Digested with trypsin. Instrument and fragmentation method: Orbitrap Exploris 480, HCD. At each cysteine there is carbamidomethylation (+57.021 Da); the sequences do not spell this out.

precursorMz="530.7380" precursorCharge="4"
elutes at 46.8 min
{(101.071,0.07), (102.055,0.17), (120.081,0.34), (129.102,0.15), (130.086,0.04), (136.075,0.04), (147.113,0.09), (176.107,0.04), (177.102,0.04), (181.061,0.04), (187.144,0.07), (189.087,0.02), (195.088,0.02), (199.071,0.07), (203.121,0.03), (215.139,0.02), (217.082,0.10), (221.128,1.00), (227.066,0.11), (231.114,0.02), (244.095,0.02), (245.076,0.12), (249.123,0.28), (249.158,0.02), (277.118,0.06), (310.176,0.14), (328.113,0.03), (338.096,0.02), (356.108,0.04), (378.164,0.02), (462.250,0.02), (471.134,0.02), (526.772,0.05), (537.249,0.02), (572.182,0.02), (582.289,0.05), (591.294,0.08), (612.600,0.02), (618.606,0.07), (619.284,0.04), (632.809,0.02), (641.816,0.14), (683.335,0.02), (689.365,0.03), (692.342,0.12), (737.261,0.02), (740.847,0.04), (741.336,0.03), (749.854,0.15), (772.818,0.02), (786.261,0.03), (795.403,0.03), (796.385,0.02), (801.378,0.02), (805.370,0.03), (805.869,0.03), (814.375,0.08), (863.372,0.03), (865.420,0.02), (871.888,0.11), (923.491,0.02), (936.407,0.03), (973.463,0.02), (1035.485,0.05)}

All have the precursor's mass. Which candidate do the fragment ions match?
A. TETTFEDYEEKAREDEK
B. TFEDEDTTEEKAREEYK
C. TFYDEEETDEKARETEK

Option B. How many b and y ions does each candidate match? 1 for A, 16 for B and 3 for C.

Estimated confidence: 99%
What each peak is: 221.128 a2; 120.081 immonium F; 249.123 b2; 102.055 immonium E; 749.854 y12++; 129.102 y1-H2O; 310.176 y2; 641.816 y10++; 692.342 y11++; 245.076 ED internal; 871.888 y14++; 227.066 ED-H2O internal; 217.082 DT internal; 147.113 y1; 591.294 y9++; 814.375 y13++; 199.071 DT-H2O internal; 277.118 FE internal; 526.772 y8++; 582.289 y9-H2O++; 130.086 y1-NH3; 740.847 y12-H2O++; 136.075 immonium Y; 741.336 y12-NH3++; 805.869 y13-NH3++; 795.403 y6; 936.407 y15++; 805.370 y13-H2O++; 863.372 y14-NH3++; 462.250 y7++; 632.809 y10-H2O++; 923.491 y7; 737.261 b6; 189.087 DT-CO internal; 378.164 b3; 231.114 b2-H2O; 683.335 y11-H2O++